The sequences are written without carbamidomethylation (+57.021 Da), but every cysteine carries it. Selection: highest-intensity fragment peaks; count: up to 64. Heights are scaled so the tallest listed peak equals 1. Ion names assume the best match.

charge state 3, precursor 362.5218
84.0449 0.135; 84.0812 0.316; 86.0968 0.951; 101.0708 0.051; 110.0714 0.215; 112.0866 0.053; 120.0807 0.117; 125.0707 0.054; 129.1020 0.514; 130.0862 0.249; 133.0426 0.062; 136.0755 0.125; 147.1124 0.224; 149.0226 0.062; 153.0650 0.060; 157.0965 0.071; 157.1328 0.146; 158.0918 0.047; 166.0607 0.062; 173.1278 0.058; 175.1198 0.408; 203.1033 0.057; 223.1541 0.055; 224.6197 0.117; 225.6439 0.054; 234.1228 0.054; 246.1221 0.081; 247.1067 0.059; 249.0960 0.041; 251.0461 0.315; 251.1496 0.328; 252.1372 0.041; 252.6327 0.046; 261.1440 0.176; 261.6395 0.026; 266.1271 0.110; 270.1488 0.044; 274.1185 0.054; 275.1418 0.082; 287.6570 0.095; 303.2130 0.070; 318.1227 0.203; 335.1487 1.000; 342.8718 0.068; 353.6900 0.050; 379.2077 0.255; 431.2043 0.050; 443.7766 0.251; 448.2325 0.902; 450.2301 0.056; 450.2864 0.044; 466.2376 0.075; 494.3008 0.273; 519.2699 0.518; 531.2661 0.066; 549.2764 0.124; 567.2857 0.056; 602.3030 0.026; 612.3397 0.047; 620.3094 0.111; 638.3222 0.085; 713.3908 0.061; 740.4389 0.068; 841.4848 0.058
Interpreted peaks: 175.1198 y1 +R; 335.1487 y2 +C; 448.2325 y3 +I; 224.6197 y3 2+; 519.2699 y4 +A; 251.1496 b2 +IH; 379.2077 b3 +Q; 466.2376 b4 +S; 567.2857 b5 +T; 638.3222 b6 +A; 158.0918 y1-NH3; 318.1227 y2-NH3; 431.2043 y3-NH3; 602.3030 y5-H2O; 549.2764 b5-H2O; 275.1418 b5-H2O 2+; 223.1541 a2; 84.0449 imm(Q-NH3); 86.0968 imm(L/I); 101.0708 imm(Q); 110.0714 imm(H); 112.0866 imm(R-NH3); 133.0426 imm(C(cam))
Ranked matches: {"IHQSTAICR": 0.99}
Modified residues: only the fixed ones
Formula: C44H76N16O14S
Calculated mass: 1084.5448 Da
Precursor mass error: -1.1 ppm
Matched intensity: 56%
Backbone bonds with an ion: 7 of 8
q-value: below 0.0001
Protein: glutathione transferase (100115049, A0A7M6US12)
Organism: Nasonia vitripennis
Measured neutral mass: 1084.544 Da

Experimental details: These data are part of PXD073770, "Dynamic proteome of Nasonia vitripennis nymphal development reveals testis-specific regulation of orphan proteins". The origin of the sample is Nasonia vitripennis. The proteins were cleaved with trypsin. The experiment used Q Exactive HF as its mass spectrometer.